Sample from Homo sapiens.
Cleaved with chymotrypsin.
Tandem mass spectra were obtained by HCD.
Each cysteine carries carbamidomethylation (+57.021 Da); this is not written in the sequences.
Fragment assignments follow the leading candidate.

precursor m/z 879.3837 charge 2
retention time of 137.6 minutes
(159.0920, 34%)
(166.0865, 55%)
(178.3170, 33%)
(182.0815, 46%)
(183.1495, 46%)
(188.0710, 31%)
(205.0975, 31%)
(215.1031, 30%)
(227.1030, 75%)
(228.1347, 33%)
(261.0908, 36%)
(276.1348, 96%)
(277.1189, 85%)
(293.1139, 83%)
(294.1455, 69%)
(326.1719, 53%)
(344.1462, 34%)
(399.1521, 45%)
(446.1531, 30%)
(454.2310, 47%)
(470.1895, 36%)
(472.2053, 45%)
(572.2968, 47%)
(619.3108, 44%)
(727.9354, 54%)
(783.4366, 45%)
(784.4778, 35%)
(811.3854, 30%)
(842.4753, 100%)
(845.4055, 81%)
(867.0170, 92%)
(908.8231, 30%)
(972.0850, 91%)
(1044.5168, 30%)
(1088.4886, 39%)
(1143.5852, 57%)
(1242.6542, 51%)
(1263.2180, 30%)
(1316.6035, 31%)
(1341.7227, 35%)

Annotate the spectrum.
182.0815	y_1+
215.1031	b_2+
344.1462	b_3+
472.2053	b_4+
811.3854	b_7+
1088.4886	b_9+
1316.6035	b_11+
293.1139	y_2-H2O+

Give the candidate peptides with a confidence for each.
VDEQPLENYLDMEY, very high, 99%

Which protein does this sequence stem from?
Pepsin A-4 (PGA4, P0DJD7), residues 63 to 76; number of other genes with the same peptide: 2.

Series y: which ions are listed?
y1.